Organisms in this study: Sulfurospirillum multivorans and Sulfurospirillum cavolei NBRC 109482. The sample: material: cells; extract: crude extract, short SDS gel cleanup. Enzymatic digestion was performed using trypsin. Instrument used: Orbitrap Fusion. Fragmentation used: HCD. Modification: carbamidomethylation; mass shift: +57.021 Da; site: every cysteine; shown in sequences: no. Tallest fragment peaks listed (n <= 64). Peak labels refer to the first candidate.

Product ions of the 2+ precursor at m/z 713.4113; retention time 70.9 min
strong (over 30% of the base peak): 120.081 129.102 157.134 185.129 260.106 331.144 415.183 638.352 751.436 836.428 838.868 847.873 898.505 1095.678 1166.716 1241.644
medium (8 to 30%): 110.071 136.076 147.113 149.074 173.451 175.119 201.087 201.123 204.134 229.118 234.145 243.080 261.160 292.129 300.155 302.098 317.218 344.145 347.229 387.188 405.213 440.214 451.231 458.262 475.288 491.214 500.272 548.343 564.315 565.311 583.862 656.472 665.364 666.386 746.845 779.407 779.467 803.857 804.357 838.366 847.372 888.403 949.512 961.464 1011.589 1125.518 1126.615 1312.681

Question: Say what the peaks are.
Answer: y(1)-H2O (129.102); y(1) (147.113); y(2) (204.134); b(2)-NH3 (243.080); b(2) (260.106); y(3) (317.218); b(3) (331.144); y(10)++ (548.343); y(11)++ (583.862); y(6) (656.472); y(10) (1095.678); y(11) (1166.716)

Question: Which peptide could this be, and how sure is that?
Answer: MQAPNEVLLILGK (confidence 0.99)
Probably co-isolated: LADDLFLYQLSK (2+), giving b(2) (185.129); y(2) (234.145); b(3) (300.155); y(3) (347.229); b(4) (415.183); y(4) (475.288); y(5) (638.352); y(6) (751.436); y(7) (898.505); y(8) (1011.589); y(9) (1126.615); y(10) (1241.644); y(11) (1312.681)